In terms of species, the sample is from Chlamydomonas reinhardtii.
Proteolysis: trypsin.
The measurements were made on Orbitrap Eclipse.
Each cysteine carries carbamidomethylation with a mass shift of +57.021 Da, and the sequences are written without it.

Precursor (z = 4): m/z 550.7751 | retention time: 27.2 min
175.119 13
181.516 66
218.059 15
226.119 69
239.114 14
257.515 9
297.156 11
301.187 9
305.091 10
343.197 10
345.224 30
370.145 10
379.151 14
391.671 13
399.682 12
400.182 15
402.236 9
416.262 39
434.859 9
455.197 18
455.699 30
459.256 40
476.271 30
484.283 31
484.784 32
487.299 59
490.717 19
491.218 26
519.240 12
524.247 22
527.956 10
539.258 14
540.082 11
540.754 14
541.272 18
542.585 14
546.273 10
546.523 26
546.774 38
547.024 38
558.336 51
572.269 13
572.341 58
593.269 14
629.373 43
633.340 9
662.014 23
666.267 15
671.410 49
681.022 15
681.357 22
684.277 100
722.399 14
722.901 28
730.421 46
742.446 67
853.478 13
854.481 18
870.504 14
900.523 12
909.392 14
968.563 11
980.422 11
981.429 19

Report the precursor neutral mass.
It comes to 2199.071 Da, via (m/z − 1.00728) × 4.

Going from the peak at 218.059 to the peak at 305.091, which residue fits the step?
It works out to 87.032, which fits serine (S) (residue mass 87.032).

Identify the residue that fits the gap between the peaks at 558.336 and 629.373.
Between the peaks lies a gap of 71.037, matching alanine (A), for which the residue mass is 71.037.

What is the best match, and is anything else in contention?
CGSDLSHGATDKAGLTAAAAVAR
Confidence: 99%
Also possible: none found

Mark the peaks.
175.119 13 y1+
181.516 66 ?
218.059 15 b2+
226.119 69 ?
239.114 14 ?
257.515 9 ?
297.156 11 ?
301.187 9 ?
305.091 10 b3+
343.197 10 int(AGLT)
345.224 30 y3+
370.145 10 b7-H2O++
379.151 14 b7++
391.671 13 ?
399.682 12 ?
400.182 15 ?
402.236 9 ?
416.262 39 y4+
434.859 9 ?
455.197 18 ?
455.699 30 ?
459.256 40 ?
476.271 30 ?
484.283 31 ?
484.784 32 ?
487.299 59 y5+
490.717 19 ?
491.218 26 ?
519.240 12 ?
524.247 22 ?
527.956 10 ?
539.258 14 ?
540.082 11 ?
540.754 14 ?
541.272 18 ?
542.585 14 ?
546.273 10 precursor-H2O++++
546.523 26 precursor-NH3++++
546.774 38 precursor-NH3++++ isotope
547.024 38 precursor-NH3++++ 2nd isotope
558.336 51 y6+
572.269 13 ?
572.341 58 ?
593.269 14 ?
629.373 43 y7+
633.340 9 ?
662.014 23 ?
666.267 15 ?
671.410 49 ?
681.022 15 ?
681.357 22 ?
684.277 100 ?
722.399 14 y16++
722.901 28 ?
730.421 46 y8+
742.446 67 ?
853.478 13 ?
854.481 18 ?
870.504 14 ?
900.523 12 y10+
909.392 14 ?
968.563 11 ?
980.422 11 ?
981.429 19 ?
Probable second peptide in the scan: HTLGDCPQAVIGTGPK [z=3] - b2+ = 239.114 | y3+ = 301.187 | y4+ = 402.236 | y5+ = 459.256 | b5+ = 524.247 | y6+ = 572.341 | y7+ = 671.410 | b6+ = 684.277 | y8+ = 742.446 | y9+ = 870.504 | b8+ = 909.392 | b9+ = 980.422